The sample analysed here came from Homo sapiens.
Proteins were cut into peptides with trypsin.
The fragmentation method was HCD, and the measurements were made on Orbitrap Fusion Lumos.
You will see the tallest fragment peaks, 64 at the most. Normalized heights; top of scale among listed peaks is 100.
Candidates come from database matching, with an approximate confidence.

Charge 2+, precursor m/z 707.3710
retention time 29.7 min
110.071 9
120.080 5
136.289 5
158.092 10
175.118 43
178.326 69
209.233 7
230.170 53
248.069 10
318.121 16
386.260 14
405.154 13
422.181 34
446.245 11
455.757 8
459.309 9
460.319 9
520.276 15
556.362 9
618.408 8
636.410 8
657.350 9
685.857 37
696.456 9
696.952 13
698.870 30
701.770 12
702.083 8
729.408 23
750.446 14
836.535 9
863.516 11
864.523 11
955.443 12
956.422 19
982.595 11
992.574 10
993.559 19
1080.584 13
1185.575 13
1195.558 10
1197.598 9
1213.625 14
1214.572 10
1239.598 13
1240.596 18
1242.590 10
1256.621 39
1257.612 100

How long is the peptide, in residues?
Peptide length = 10 residues.

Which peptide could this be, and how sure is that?
TK[+229.1629]GFSLESC[+57.0215]R, 0.98

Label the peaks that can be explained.
120.080 is imm. F, 158.092 is y1-NH3, 175.118 is y1, 230.170 is cleaved tag, 318.121 is y2-NH3, 405.154 is y3-NH3, 422.181 is y3, 459.309 is b2, 698.870 is prec-NH3++, 750.446 is b5, 863.516 is b6, 864.523 is b6 isotope, 955.443 is y8, 992.574 is b7

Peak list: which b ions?
b2, b5, b6 and b7.

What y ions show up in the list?
y1, y3 and y8.

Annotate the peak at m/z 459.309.
The signal at m/z 459.309 is annotated b2: the first 2 residues (TK), charge 1+.

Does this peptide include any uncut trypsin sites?
The count is 1, after K2.